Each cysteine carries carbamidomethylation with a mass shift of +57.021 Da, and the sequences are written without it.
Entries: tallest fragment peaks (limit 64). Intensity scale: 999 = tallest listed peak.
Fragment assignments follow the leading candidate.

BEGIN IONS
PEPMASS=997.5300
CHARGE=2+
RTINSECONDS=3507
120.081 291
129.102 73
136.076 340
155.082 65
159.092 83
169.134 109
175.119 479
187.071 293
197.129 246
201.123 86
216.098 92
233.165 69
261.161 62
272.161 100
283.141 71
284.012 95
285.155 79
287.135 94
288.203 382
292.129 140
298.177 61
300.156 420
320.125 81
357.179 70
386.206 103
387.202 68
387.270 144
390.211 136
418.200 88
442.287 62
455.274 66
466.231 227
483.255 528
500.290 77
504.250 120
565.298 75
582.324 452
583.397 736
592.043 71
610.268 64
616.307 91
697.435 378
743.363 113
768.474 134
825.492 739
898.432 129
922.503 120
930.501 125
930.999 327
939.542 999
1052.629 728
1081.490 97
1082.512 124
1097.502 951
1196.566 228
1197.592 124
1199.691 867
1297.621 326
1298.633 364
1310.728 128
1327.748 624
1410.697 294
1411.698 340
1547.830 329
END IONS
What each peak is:
m/z 175.119: y1
m/z 288.203: y2
m/z 387.270: y3
m/z 583.397: y5
m/z 697.435: y6
m/z 768.474: y7
m/z 825.492: y8
m/z 939.542: y9
m/z 1052.629: y10
m/z 1199.691: y11
m/z 1327.748: y12
m/z 1547.830: y14
m/z 187.071: b2
m/z 300.156: b3
m/z 504.250: b5
m/z 1297.621: b12
m/z 922.503: y9-NH3
m/z 1310.728: y12-NH3
m/z 272.161: a3
m/z 169.134: internal PV-CO
m/z 197.129: internal PV
m/z 233.165: internal LF-CO
m/z 261.161: internal LF
m/z 283.141: internal ANP
m/z 285.155: internal LNG
m/z 292.129: internal YQ
m/z 120.081: imm F
m/z 136.076: imm Y
m/z 1298.633: b12 iso1
Peptide: DALFGYQFLNGANPVVLR
Estimated probability: 0.99
Mass error: +1.7 ppm
Matched intensity: 63%
Bond coverage: 15 of 17
From protein: Polyunsaturated fatty acid lipoxygenase ALOX15 (ALOX15, P16050)
Protein positions: 225-242
Order taken from the database: D1-A2, P14-V15

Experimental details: organism=Homo sapiens. The fragmentation method was HCD.